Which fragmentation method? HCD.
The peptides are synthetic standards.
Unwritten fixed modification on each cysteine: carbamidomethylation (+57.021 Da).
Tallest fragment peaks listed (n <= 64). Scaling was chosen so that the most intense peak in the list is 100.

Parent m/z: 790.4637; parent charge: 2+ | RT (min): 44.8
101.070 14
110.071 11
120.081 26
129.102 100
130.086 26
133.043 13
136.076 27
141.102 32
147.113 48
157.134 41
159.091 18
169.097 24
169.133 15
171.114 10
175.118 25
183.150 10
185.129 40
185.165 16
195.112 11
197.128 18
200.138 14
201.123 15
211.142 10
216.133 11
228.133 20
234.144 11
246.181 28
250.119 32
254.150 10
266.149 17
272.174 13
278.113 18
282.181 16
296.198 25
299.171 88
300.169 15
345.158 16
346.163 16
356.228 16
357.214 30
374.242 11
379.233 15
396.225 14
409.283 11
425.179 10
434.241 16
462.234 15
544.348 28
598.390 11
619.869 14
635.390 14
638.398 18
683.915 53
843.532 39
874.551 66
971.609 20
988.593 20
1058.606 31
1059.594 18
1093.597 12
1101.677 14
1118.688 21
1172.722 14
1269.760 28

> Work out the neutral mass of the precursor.
Result 1578.913 Da; calc: (m/z − 1.00728) × 2.

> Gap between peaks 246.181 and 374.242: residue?
The difference is 128.061, which corresponds to glutamine (Q), residue mass 128.059.

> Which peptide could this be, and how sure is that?
ALNYFKSLVGIQVK
Estimated confidence: 99%
Next best: -

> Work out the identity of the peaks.
147.11 = y1, 246.18 = y2, 374.24 = y3, 544.35 = y5, 843.53 = y8, 971.61 = y9, 1118.69 = y10, 185.13 = b2, 299.17 = b3, 462.23 = b4, 1093.60 = b10, 129.10 = y1-18, 130.09 = y1-17, 356.23 = y3-18, 357.21 = y3-17, 1101.68 = y10-17, 157.13 = a2, 434.24 = a4, 425.18 = int(NYF), 101.07 = Imm-Q, 120.08 = Imm-F, 136.08 = Imm-Y

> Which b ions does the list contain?
b2, b3, b4 and b10.